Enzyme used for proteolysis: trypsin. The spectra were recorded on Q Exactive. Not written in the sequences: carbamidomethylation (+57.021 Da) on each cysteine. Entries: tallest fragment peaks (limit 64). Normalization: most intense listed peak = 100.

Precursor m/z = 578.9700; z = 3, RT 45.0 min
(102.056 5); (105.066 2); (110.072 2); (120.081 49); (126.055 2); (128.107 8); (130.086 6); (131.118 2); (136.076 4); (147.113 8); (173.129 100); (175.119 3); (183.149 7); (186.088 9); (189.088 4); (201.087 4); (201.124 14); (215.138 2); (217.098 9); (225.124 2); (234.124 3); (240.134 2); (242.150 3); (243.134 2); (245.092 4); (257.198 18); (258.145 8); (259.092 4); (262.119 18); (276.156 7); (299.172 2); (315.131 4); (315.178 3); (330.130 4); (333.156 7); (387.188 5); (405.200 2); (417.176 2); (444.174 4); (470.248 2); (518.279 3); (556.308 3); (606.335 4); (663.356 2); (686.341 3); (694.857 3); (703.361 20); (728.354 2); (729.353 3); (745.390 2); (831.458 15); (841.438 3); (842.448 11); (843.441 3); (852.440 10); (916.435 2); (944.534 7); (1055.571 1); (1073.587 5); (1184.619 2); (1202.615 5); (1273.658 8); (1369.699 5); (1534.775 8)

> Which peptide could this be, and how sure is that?
SIFNAEEIKGQLEEK, 99%

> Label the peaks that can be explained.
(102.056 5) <Imm-E>; (105.066 2) <?>; (110.072 2) <?>; (120.081 49) <Imm-F>; (126.055 2) <?>; (128.107 8) <?>; (130.086 6) <y1-17>; (131.118 2) <?>; (136.076 4) <?>; (147.113 8) <y1>; (173.129 100) <a2>; (175.119 3) <?>; (183.149 7) <?>; (186.088 9) <internal NA>; (189.088 4) <?>; (201.087 4) <internal AE>; (201.124 14) <b2>; (215.138 2) <internal EI-28>; (217.098 9) <?>; (225.124 2) <internal EI-18>; (234.124 3) <internal FN-28>; (240.134 2) <?>; (242.150 3) <internal QL>; (243.134 2) <internal EI>; (245.092 4) <?>; (257.198 18) <?>; (258.145 8) <y2-18>; (259.092 4) <internal EE>; (262.119 18) <internal FN>; (276.156 7) <y2>; (299.172 2) <internal GQL>; (315.131 4) <internal NAE>; (315.178 3) <?>; (330.130 4) <internal AEE>; (333.156 7) <internal FNA>; (387.188 5) <y3-18>; (405.200 2) <y3>; (417.176 2) <?>; (444.174 4) <internal NAEE>; (470.248 2) <?>; (518.279 3) <y4>; (556.308 3) <?>; (606.335 4) <?>; (663.356 2) <?>; (686.341 3) <y6-17>; (694.857 3) <?>; (703.361 20) <y6>; (728.354 2) <?>; (729.353 3) <?>; (745.390 2) <?>; (831.458 15) <y7>; (841.438 3) <?>; (842.448 11) <?>; (843.441 3) <?>; (852.440 10) <?>; (916.435 2) <?>; (944.534 7) <y8>; (1055.571 1) <y9-18>; (1073.587 5) <y9>; (1184.619 2) <y10-18>; (1202.615 5) <y10>; (1273.658 8) <y11>; (1369.699 5) <y12-18>; (1534.775 8) <y13>